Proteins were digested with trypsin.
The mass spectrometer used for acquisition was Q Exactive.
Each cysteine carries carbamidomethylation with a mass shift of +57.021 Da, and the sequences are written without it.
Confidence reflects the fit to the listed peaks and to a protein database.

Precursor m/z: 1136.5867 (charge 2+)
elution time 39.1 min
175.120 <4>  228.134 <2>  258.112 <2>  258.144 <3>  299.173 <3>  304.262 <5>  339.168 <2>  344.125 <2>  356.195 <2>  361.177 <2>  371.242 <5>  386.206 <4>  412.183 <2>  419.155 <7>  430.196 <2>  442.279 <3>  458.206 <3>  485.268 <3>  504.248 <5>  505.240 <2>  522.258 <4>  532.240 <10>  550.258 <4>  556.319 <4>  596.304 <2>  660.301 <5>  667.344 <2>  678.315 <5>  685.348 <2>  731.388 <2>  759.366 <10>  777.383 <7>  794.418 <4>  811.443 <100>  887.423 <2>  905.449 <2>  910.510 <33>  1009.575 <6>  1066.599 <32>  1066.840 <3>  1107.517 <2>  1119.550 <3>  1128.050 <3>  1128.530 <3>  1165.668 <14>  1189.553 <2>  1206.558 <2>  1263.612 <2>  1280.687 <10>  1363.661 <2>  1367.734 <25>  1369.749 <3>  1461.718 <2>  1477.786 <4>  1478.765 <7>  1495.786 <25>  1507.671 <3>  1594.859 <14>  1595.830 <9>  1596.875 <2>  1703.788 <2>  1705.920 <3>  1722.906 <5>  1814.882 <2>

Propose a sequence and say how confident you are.
- EYSGLQVQSDVGVVPGTNAPVR | 0.99

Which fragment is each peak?
y1+ at 175.120, int. QV at 228.134, int. SGL at 258.144, int. GLQ at 299.173, int. QVQ at 356.195, y3+ at 371.242, int. SGLQ at 386.206, b4-H2O+ at 419.155, int. VQSD at 430.196, y4+ at 442.279, a5+ at 522.258, b5-H2O+ at 532.240, b5+ at 550.258, y5+ at 556.319, b6-H2O+ at 660.301, b6+ at 678.315, b7-H2O+ at 759.366, b7+ at 777.383, y8-NH3+ at 794.418, y8+ at 811.443, b8-H2O+ at 887.423, b8+ at 905.449, y9+ at 910.510, y10+ at 1009.575, y11+ at 1066.599, b10+ at 1107.517, precursor-NH3++ at 1128.050, y12+ at 1165.668, b11-NH3+ at 1189.553, b11+ at 1206.558, y13+ at 1280.687, y14+ at 1367.734, b14+ at 1461.718, y15-H2O+ at 1477.786, y15-NH3+ at 1478.765, y15+ at 1495.786, y16+ at 1594.859, y17-NH3+ at 1705.920, y17+ at 1722.906

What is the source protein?
Uncharacterized protein (TGGT1_244250, S7UEL7), residues 145 to 166.